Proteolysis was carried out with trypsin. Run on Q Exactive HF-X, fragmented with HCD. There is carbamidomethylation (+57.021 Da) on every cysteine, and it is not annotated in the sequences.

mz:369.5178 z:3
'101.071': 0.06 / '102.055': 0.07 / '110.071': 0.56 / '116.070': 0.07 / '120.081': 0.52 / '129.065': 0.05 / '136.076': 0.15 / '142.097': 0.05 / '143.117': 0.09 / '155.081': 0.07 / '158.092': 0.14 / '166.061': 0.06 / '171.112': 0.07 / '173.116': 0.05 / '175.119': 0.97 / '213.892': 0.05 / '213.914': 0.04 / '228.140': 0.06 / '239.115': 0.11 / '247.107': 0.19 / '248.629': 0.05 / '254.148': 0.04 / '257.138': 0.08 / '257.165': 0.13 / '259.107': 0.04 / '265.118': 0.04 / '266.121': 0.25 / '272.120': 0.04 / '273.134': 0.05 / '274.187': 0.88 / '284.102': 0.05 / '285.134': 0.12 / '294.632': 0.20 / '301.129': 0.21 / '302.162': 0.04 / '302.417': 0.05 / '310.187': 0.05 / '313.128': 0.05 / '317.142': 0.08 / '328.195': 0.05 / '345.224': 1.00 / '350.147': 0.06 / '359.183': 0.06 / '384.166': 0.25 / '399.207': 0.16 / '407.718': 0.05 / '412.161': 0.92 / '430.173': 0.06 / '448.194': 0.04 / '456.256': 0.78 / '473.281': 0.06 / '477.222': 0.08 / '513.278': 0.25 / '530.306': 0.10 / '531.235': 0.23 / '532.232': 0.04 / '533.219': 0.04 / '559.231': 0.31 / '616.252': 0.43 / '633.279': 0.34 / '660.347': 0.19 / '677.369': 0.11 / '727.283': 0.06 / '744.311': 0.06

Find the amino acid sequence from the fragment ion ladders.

Precursor m/z 369.5178 at 3+ works out to 1105.532 Da neutral mass.

y ions read from the C-terminal end; the starting point is water plus a proton (19.018):
y1 175.119: +156.101 = R
y2 274.187: +99.068 = V
y3 345.224: +71.037 = A
y4 473.281: +128.057 = Q
y5 530.306: +57.025 = G
y6 677.369: +147.063 = F
End of the y ladder to MH+: 429.17 = a gap (residues unknown)

Reading, N- to C-terminus: <gap 429.17>FGQAVR (unresolved stretches are given as masses).

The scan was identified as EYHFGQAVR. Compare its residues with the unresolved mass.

429.17 Da is EYH, whose residues add up to 429.165.
Its calculated mass is 1105.530 Da, and the precursor gives 1105.532.

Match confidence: confident, 99%
Matched peaks: 101.071 is immonium Q | 102.055 is a1+ | 110.071 is immonium H | 120.081 is immonium F | 136.076 is immonium Y | 143.117 is internal AV-CO | 158.092 is y1-NH3+ | 171.112 is internal AV | 173.116 is y3++ | 175.119 is y1+ | 257.138 is y5-NH3++ | 257.165 is y2-NH3+ | 265.118 is a2+ | 273.134 is internal YH-CO | 274.187 is y2+ | 285.134 is internal HF | 301.129 is internal YH | 328.195 is y3-NH3+ | 345.224 is y3+ | 399.207 is y7-NH3++ | 407.718 is y7++ | 412.161 is b3-H2O+ | 430.173 is b3+ | 448.194 is internal YHF | 456.256 is y4-NH3+ | 473.281 is y4+ | 513.278 is y5-NH3+ | 530.306 is y5+ | 559.231 is b4-H2O+ | 616.252 is b5-H2O+ | 660.347 is y6-NH3+ | 677.369 is y6+ | 744.311 is b6-H2O+